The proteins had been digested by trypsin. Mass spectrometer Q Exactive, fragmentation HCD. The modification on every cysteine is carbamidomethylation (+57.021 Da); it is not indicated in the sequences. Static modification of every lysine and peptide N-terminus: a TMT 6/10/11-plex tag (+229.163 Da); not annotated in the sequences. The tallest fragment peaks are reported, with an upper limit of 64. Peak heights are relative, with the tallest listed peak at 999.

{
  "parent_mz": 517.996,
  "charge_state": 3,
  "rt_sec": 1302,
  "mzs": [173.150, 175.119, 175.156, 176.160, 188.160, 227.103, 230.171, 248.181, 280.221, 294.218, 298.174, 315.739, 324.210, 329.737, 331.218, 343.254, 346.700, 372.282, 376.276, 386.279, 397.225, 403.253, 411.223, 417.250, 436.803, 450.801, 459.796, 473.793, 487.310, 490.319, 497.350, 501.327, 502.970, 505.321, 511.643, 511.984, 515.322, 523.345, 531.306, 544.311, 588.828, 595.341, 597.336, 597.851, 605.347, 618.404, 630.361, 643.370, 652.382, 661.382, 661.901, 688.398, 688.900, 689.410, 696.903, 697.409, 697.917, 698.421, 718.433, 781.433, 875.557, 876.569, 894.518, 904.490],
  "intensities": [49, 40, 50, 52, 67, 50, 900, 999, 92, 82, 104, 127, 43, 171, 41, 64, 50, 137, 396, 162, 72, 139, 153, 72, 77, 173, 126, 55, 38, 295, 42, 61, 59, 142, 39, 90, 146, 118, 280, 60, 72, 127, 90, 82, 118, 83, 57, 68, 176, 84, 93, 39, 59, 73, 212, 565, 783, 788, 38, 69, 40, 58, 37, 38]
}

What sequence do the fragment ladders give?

Given a precursor m/z of 517.996 and a charge of 3+, the neutral mass equals 1550.966 Da.

y series (read from the C-terminus; start 19.018, water plus a proton):
y1 376.276: +357.258 = K(+229.16)
y2 523.345: +147.069 = F
y3 652.382: +129.037 = E
y4 781.433: +129.051 = E
y5 894.518: +113.085 = L/I
Delta (MH+ - last y): 657.46 = a gap consistent with A + K(+229.16), after taking off the terminal +229.16

So far the sequence reads <gap 657.46>LEEFK, with masses in place of the unread parts. Leu and Ile weigh the same, so both are written L.

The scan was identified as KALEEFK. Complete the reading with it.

- (tmt)-K(tmt)A: calculated 657.458, observed 657.46
Peptide mass: 1550.964 Da (calculated).

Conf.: 99%
Peak labels:
* 376.276 = y1
* 523.345 = y2
* 652.382 = y3
* 781.433 = y4
* 894.518 = y5
* 294.218 = b1++
* 329.737 = b2++
* 386.279 = b3++
* 450.801 = b4++
* 515.322 = b5++
* 230.171 = whole tag